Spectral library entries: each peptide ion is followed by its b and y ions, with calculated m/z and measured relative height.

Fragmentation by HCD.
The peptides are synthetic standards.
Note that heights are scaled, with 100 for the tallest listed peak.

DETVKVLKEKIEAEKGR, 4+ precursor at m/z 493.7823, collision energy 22
245.077	20	b2
280.661	6	y5(2+)
346.124	2	b3
396.563	2	y10(3+)
465.772	3	y8(2+)
467.280	2	y12(3+)
489.278	82	y4
509.979	8	y13(3+)
530.293	8	y9(2+)
543.002	12	y14(3+)
576.684	100	y15(3+)
594.341	4	y10(2+)
650.883	2	y11(2+)
672.356	3	b6
706.903	4	b12(2+)

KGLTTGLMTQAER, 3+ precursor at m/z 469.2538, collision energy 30
175.119	27	y1
252.132	3	y4(2+)
299.208	3	b3
302.656	7	y5(2+)
304.162	8	y2
368.176	3	y6(2+)
375.199	50	y3
400.255	7	b4
452.252	2	b9(2+)
503.257	55	y4
558.325	44	b6
604.305	100	y5
671.409	95	b7
735.345	29	y6
802.449	26	b8

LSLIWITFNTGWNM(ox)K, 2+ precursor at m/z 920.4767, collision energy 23
147.113	10	y1
314.207	38	b3
408.191	21	y3
427.292	47	b4
613.371	43	b5
651.292	43	y5
707.335	39	y11(2+)
726.455	16	b6
866.383	55	y7
1013.451	48	y8
1114.499	100	y9
1227.583	71	y10
1413.662	62	y11
1432.762	16	b12

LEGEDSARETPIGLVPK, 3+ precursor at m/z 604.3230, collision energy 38
147.113	17	y1
243.134	18	b2
244.166	100	y2
300.155	2	b3
343.234	6	y3
362.242	1	y7(2+)
513.340	2	y5
593.273	1	b11(2+)
626.424	1	y6
634.372	1	y12(2+)
678.326	1	b13(2+)
691.886	1	y13(2+)
723.476	1	y7
784.918	7	y15(2+)
849.439	2	y16(2+)
987.438	1	b9
1088.485	2	b10
1185.538	1	b11
1355.644	6	b13

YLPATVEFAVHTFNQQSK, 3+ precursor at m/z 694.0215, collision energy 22
147.113	1	y1
277.155	19	b2
495.244	1	y8(2+)
604.305	1	y5
653.831	1	y11(2+)
718.352	3	y12(2+)
767.886	4	y13(2+)
818.410	9	y14(2+)
852.421	2	y7
853.928	6	y15(2+)
902.455	100	y16(2+)
989.480	1	y8

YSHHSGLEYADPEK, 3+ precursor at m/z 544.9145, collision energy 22
147.113	9	y1
187.108	2	y3(2+)
251.103	7	b2
306.630	2	b5(2+)
335.141	4	b6(2+)
361.671	17	y6(2+)
373.208	91	y3
391.683	35	b7(2+)
426.193	6	y7(2+)
456.204	90	b8(2+)
482.735	3	y8(2+)
488.235	15	y4
511.245	2	y9(2+)
525.220	16	b4
537.736	43	b9(2+)
554.761	3	y10(2+)
559.272	41	y5
573.254	23	b10(2+)
623.291	4	y11(2+)
630.768	100	b11(2+)
669.274	6	b6
691.820	22	y12(2+)
722.336	46	y6
735.336	13	y13(2+)
743.815	5	b13(2+)
782.358	10	b7
851.378	18	y7
911.401	14	b8

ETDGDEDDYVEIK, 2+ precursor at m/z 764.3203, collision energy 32
147.113	90	y1
231.098	30	b2
260.197	100	y2
346.124	4	b3
389.239	96	y3
488.308	66	y4
518.173	7	b5
651.371	61	y5
766.398	52	y6
877.269	4	b8
881.425	89	y7
1010.468	75	y8
1040.333	3	b9
1125.495	39	y9
1182.516	63	y10
1297.543	65	y11
1398.591	4	y12

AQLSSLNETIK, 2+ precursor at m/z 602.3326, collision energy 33
147.113	8	y1
200.103	100	b2
260.197	4	y2
313.187	10	b3
361.245	11	y3
400.219	1	b4
490.287	5	y4
604.330	14	y5
717.414	10	y6
804.446	24	y7
891.478	65	y8
1004.562	69	y9

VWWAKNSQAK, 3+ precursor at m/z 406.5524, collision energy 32
147.113	57	y1
218.150	28	y2
274.145	1	y5(2+)
286.155	25	b2
336.187	2	b5(2+)
338.193	15	y6(2+)
373.711	13	y7(2+)
433.241	31	y4
466.751	44	y8(2+)
543.271	1	b4
547.283	71	y5
559.791	14	y9(2+)
675.378	55	y6
746.416	100	y7
785.409	1	b6
932.495	19	y8

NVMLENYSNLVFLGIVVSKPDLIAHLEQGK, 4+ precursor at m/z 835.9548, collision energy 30
147.113	3	y1
204.134	2	y2
214.119	100	b2
231.121	3	y4(2+)
332.193	7	y3
345.159	73	b3
356.193	2	y6(2+)
391.711	3	y7(2+)
448.253	2	y8(2+)
458.243	18	b4
461.235	7	y4
504.795	3	y9(2+)
512.291	3	y14(3+)
545.314	3	y15(3+)
574.320	6	y5
587.286	14	b5
602.016	4	y17(3+)
610.835	8	y11(2+)
639.710	5	y18(3+)
674.883	7	y12(2+)
688.733	6	y19(3+)
701.329	7	b6
711.378	9	y6
718.399	19	y13(2+)
721.756	4	y20(3+)
759.451	3	y21(3+)
767.933	23	y14(2+)
782.416	12	y7
817.467	32	y15(2+)
826.476	9	y23(3+)
864.392	5	b7
874.009	11	y16(2+)
880.830	3	y24(3+)
895.500	4	y8
902.520	65	y17(2+)
959.062	24	y18(2+)
961.859	3	y26(3+)
999.553	7	y27(3+)
1032.596	58	y19(2+)
1082.130	36	y20(2+)
1138.672	7	y21(2+)
1178.551	5	b10
1195.694	10	y22(2+)
1220.663	21	y11
1239.210	18	y23(2+)
1320.742	4	y24(2+)
1377.763	5	y25(2+)
1435.790	5	y13

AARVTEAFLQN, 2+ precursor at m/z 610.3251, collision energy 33
133.061	41	y1
143.081	1	b2
261.119	40	y2
299.183	6	b3
314.674	2	b6(2+)
350.193	10	b7(2+)
374.203	9	y3
398.251	2	b4
423.727	10	b8(2+)
480.269	2	b9(2+)
499.299	3	b5
521.272	1	y4
539.288	1	y9(2+)
544.298	1	b10(2+)
592.309	1	y5
628.341	16	b6
699.378	42	b7
846.447	100	b8
959.531	46	b9
1087.589	14	b10

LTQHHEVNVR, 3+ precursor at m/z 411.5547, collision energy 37
175.119	36	y1
215.139	4	b2
274.187	7	y2
377.204	44	y6(2+)
388.230	21	y3
445.733	23	y7(2+)
487.299	50	y4
560.286	3	y9(2+)
616.341	80	y5
753.400	100	y6
890.459	20	y7

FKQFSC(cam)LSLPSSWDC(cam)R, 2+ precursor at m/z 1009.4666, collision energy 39
175.119	16	y1
276.171	20	b2
335.150	100	y2
404.229	24	b3
450.177	6	y3
636.256	5	y4
810.320	5	y6
907.373	54	y7
1020.457	11	y8
1107.489	22	y9
1220.573	13	y10
1380.604	5	y11
1467.635	12	y12
1614.704	7	y13